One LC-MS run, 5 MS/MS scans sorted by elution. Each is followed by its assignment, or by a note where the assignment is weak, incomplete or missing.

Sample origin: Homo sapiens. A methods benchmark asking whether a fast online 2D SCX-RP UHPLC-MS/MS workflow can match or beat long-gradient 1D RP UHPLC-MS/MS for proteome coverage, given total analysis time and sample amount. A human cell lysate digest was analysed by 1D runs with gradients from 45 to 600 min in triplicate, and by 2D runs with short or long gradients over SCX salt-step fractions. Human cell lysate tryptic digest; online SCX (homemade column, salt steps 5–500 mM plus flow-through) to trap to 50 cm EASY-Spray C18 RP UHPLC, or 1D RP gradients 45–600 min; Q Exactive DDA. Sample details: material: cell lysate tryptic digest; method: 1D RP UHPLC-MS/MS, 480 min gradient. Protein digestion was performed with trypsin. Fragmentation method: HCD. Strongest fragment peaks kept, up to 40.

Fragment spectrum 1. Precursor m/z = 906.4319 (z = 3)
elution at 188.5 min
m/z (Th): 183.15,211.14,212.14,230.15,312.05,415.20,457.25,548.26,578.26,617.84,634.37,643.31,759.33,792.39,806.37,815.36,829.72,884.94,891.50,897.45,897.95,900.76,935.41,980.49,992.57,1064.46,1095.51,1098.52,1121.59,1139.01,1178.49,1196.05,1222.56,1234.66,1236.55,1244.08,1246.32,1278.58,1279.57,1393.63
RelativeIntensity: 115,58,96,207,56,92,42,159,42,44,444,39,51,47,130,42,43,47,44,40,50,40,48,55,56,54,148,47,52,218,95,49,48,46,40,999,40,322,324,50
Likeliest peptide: TKPIWTRNPDDITNEEYGEFYK isolated at M+1 (90%)
Chemical formula: C123H178N30O40
Calculated monoisotopic mass: 2715.2817 Da
Bonds covered: 9 of 21
Protein's organism: Homo sapiens
Order not shown by the fragments: T1-K2, P3-I4, W5-I12, G18-E19, F20-K22
Fragment ions:
183.15 internal PI-CO
211.14 internal PI
212.14 b2-H2O
230.15 b2
457.25 y3
643.31 y5
806.37 y6
829.72 y20+++
935.41 y7
1064.46 y8
1139.01 y18++
1178.49 y9
1244.08 y20++
1279.57 y10

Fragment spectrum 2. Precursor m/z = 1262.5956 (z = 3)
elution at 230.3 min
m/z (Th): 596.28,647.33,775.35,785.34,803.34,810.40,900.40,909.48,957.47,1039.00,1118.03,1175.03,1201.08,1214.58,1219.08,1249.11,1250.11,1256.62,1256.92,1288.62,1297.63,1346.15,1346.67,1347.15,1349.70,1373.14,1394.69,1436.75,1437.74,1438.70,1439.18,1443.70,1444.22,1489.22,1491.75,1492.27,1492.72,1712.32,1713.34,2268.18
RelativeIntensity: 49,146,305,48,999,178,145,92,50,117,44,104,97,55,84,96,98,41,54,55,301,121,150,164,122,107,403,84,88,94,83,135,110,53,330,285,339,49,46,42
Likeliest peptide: YGPQYGHPPPPPPPPEYGPHADSPVLMVYGLDQSK isolated at M+1 (90%)
Chemical formula: C176H250N42O50S
Calculated monoisotopic mass: 3783.8032 Da
Bonds covered: 15 of 34
Protein's organism: Homo sapiens
Order not shown by the fragments: Y1-H7, P13-E16, G18-D22, P24-L26, G30-D32, Q33-K35
Fragment ions:
596.28 b11++
647.33 y6
775.35 a7
785.34 b7-H2O
803.34 b7
810.40 y7
900.40 b8
909.48 y8
957.47 y18++
1039.00 y19++
1175.03 b22++
1249.11 y23++
1256.62 precursor-NH3+++
1288.62 b12
1297.63 y24++
1346.15 y25++
1349.70 y12
1373.14 b26++
1394.69 y26++
1436.75 y13
1438.70 b27++
1491.75 y28++
1712.32 b32++

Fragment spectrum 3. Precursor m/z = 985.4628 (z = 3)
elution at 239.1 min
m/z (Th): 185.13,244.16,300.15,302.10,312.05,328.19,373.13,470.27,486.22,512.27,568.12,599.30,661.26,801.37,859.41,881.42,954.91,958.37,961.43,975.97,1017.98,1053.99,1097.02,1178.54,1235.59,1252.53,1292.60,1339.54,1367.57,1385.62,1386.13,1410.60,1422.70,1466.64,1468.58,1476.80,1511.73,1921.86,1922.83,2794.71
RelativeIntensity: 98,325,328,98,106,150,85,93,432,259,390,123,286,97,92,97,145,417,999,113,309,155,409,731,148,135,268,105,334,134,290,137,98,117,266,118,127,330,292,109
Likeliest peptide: ALDADIYSAIPTEKVDGTC(cam)C(cam)YVTTYK (90%)
Chemical formula: C129H200N30O45S2
Calculated monoisotopic mass: 2953.3725 Da
Bonds covered: 12 of 25
Protein's organism: Homo sapiens
Order not shown by the fragments: A1-L2, S8-A9, P11-K14, G17-V22, T23-K26
Fragment ions:
185.13 b2
300.15 b3
302.10 internal DAD
486.22 b5
512.27 y4
599.30 b6
961.43 y16++
1017.98 y17++
1097.02 y19++
1178.54 y20++
1252.53 y10
1292.60 y22++
1367.57 y11
1385.62 y24++
1386.13 y24++ 13C
1466.64 y12
1921.86 y16

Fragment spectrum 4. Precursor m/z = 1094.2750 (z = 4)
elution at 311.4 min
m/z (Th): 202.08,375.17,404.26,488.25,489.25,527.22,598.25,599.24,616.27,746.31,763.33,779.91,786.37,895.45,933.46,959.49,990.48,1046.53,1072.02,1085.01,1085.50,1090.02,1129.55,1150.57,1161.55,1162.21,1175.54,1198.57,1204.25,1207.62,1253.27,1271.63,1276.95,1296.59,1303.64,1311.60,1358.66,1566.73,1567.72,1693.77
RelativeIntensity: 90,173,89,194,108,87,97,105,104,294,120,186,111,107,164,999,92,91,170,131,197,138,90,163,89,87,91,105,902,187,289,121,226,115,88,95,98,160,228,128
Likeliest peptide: SNTGGQAFPQC(cam)VFDHWQILPGDPFDNSSRPSQVVAETRK isolated at M+1 (35%) or SNTGGQAFPQC(cam)VFDHWQ(deam)ILPGDPFDNSSRPSQVVAETRK (20%) or something else (45%)
A deamidated peptide is hard to tell from a heavier isotope of the unmodified one.
Fragment ions under the best match:
202.08 b2
404.26 y3
527.22 b6-H2O
598.25 b7-H2O
599.24 b7-NH3
616.27 b7
746.31 b8-NH3
763.33 b8
779.91 y14++
959.49 y17++
1085.01 b19-H2O++
1085.50 b19-NH3++
1150.57 y21++
1204.25 y31+++
1253.27 y32+++
1276.95 y33+++

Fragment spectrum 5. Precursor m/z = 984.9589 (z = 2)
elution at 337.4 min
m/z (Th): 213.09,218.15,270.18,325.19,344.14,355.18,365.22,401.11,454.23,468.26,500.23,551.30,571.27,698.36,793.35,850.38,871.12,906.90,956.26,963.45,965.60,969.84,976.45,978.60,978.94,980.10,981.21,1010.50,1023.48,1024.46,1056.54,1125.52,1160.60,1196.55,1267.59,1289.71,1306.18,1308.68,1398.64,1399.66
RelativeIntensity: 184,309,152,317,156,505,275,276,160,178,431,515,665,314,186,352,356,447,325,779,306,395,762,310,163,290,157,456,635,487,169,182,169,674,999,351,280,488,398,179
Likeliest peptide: (carb)-LLDDAMAADKSDEWFAK (99%)
Chemical formula: C86H129N21O30S
Calculated monoisotopic mass: 1967.8935 Da
Bonds covered: 11 of 16
Protein's organism: Homo sapiens
Order not shown by the fragments: K10-E13, A16-K17
Fragment ions:
218.15 y2
270.18 b2
344.14 internal LDD
365.22 y3
500.23 b4
551.30 y4
571.27 b5
850.38 y15++
906.90 y16++
976.45 precursor-NH3++
1010.50 y8
1125.52 y9
1196.55 y10
1267.59 y11
1398.64 y12